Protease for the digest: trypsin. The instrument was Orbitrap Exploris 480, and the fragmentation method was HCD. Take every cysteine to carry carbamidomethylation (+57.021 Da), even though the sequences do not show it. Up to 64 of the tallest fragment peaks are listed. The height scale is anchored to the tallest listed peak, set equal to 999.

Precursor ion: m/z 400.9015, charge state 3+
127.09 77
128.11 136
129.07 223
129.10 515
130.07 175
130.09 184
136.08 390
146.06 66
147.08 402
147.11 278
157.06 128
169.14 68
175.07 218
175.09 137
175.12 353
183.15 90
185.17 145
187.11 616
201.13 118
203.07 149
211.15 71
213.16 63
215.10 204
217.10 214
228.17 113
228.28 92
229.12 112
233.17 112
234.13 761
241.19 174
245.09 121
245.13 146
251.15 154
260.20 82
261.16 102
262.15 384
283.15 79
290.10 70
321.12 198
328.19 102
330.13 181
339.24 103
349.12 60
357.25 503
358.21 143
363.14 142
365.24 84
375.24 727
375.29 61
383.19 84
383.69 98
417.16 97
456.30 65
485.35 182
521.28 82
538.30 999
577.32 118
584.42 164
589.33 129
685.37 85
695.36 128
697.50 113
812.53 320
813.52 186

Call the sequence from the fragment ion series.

At charge 3+, a precursor m/z of 400.9015 gives a neutral mass of 1199.683 Da.

Beginning at water plus a proton (19.018), read the y ions from the C-terminus:
y1 147.11: +128.09 = K
y2 260.20: +113.09 = L/I
y3 357.25: +97.05 = P
y4 485.35: +128.10 = K
y5 584.42: +99.07 = V
y6 697.50: +113.08 = L/I
y7 812.53: +115.03 = D
From the last y ion up to MH+: 388.16 = a stretch that the mass alone does not identify

Reading the b ions from the N-terminus, with a proton (1.007) as the start:
b2 175.07: +174.06 = a gap consistent with S + S
b3 290.10: +115.03 = D

The complement of y 812.53 lies 99.07 from b 290.10: V

These steps get as far as {174.06}DVDLVKPLK, leaving the gaps open. L is written for L/I.

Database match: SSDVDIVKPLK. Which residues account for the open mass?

SS accounts for the 174.06 gap (calc. 174.064).
The whole peptide comes to 1199.676 Da, against 1199.683 measured.

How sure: 0.99
Ions assigned: 129.10 (y1-18), 357.25 (y3), 147.08 (a2), 812.53 (y7), 147.11 (y1), 175.07 (b2), 130.09 (y1-17), 485.35 (y4), 330.13 (int(DVD)), 584.42 (y5), 157.06 (b2-18), 697.50 (y6), 339.24 (y3-18), 328.19 (int(VDI)), 417.16 (int(SDVD)), 260.20 (y2), 290.10 (b3), 456.30 (y8^2)